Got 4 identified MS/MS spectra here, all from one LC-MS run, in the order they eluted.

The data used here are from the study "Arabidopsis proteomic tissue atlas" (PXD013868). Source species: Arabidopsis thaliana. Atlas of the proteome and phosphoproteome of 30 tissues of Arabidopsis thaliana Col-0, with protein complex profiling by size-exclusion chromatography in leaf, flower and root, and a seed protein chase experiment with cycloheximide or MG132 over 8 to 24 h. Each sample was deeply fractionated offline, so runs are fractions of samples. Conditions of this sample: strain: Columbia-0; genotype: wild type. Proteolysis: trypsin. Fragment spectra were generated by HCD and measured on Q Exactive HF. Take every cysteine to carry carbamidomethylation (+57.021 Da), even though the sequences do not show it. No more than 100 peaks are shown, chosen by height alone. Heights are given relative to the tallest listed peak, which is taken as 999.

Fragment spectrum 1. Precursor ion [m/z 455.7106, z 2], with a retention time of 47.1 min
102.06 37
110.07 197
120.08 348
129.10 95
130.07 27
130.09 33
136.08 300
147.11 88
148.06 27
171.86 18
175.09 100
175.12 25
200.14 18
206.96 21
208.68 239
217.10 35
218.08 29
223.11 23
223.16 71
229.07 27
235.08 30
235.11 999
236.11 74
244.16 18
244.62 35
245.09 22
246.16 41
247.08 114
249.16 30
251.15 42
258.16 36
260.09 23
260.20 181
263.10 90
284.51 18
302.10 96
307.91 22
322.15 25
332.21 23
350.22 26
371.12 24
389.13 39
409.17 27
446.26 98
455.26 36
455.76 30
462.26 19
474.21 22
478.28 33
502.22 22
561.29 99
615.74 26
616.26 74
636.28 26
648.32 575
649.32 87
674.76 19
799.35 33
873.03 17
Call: DFSDGELK [very high]
Explained intensity: 57% | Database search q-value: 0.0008
Marked peaks: 102.06 -> imm(E), 120.08 -> imm(F), 129.10 -> y1-H2O+, 130.09 -> y1-NH3+, 147.11 -> y1+, 235.11 -> a2+, 236.11 -> a2+ isotope, 245.09 -> b2-H2O+, 260.20 -> y2+, 263.10 -> b2+, 389.13 -> internal-SDGE, 446.26 -> y4+, 561.29 -> y5+, 648.32 -> y6+, 649.32 -> y6+ isotope

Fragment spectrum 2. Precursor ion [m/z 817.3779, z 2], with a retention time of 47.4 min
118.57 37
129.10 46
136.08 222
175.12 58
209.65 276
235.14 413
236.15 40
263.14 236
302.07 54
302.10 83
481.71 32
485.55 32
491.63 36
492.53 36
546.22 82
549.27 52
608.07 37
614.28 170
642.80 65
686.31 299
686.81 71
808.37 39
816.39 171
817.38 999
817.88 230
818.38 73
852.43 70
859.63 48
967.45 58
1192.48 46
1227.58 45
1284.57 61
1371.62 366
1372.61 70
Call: YVSGPYDSEEGFKR [high]
Explained intensity: 73% | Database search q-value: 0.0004
Marked peaks: 136.08 -> imm(Y), 175.12 -> y1+, 235.14 -> a2+, 263.14 -> b2+, 614.28 -> y10++, 642.80 -> y11++, 686.31 -> y12++, 808.37 -> prec-H2O++, 817.38 -> prec++, 817.88 -> prec++ isotope, 818.38 -> prec++ 2nd isotope, 852.43 -> y7+, 967.45 -> y8+, 1227.58 -> y10+, 1284.57 -> y11+, 1371.62 -> y12+

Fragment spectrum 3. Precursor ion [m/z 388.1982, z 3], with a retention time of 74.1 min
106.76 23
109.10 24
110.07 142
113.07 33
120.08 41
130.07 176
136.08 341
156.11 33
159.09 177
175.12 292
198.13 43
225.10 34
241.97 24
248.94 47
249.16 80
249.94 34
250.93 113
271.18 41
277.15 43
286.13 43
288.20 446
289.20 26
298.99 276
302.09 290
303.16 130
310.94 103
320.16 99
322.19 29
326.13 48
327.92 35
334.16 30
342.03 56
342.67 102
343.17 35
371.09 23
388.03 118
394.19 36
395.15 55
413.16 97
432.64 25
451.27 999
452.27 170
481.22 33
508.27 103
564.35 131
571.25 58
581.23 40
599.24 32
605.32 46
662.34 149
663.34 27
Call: GMHSWLYLR [very high]
Explained intensity: 58% | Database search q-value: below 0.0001
Marked peaks: 110.07 -> imm(H), 136.08 -> imm(Y), 159.09 -> imm(W), 175.12 -> y1+, 225.10 -> internal-HS, 249.16 -> internal-LY-CO, 271.18 -> y2-NH3+, 277.15 -> internal-LY, 288.20 -> y2+, 289.20 -> y2+ isotope, 326.13 -> b3+, 395.15 -> b4-H2O+, 413.16 -> b4+, 451.27 -> y3+, 452.27 -> y3+ isotope, 564.35 -> y4+, 571.25 -> a5+, 581.23 -> b5-H2O+, 599.24 -> b5+

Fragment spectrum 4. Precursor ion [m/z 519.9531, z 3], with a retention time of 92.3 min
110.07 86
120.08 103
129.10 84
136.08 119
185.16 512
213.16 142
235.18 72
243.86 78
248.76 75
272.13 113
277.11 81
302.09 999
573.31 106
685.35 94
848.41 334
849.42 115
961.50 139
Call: LVEAALLYEHMLR [high]
Explained intensity: 54% | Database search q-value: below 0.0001
Marked peaks: 110.07 -> imm(H), 136.08 -> imm(Y), 185.16 -> a2+, 213.16 -> b2+, 272.13 -> internal-EAA, 573.31 -> y9++, 685.35 -> y5+, 848.41 -> y6+, 849.42 -> y6+ isotope, 961.50 -> y7+